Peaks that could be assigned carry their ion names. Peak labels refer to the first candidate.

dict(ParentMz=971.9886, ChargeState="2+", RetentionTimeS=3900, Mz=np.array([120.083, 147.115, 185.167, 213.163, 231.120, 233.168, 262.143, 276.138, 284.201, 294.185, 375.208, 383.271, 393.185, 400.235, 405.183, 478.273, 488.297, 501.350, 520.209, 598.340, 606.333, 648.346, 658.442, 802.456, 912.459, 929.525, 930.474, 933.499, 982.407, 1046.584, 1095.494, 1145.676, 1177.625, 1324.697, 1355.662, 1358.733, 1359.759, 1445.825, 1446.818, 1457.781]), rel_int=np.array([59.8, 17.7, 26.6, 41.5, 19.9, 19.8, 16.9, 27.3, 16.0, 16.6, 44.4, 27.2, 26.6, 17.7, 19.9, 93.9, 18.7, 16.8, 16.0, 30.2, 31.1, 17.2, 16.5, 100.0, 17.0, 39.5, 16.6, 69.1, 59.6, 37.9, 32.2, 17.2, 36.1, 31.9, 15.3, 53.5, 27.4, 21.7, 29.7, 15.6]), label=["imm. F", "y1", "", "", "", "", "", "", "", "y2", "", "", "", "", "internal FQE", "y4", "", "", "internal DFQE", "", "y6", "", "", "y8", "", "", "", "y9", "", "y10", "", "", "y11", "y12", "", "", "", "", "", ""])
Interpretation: VDFQEFMIMPVGAPSFK
Estimated probability: 99%
Monoisotopic mass: 1941.9369 Da
Precursor error: +13.3 ppm
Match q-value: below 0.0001
From protein: Enolase (eno, A0A2R7ZY60)
Organism: Carnobacterium divergens
Neutral mass: 1941.963 Da
Order not shown by the fragments: V1-E5, P10-V11, G12-A13, P14-S15

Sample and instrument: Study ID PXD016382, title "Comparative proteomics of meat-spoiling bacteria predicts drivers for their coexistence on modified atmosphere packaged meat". Sample details: material: bacterial cells; medium: meat simulation medium; time: exponential growth phase. Protease for the digest: trypsin. Precursors were fragmented using HCD; instrument: Q Exactive HF-X.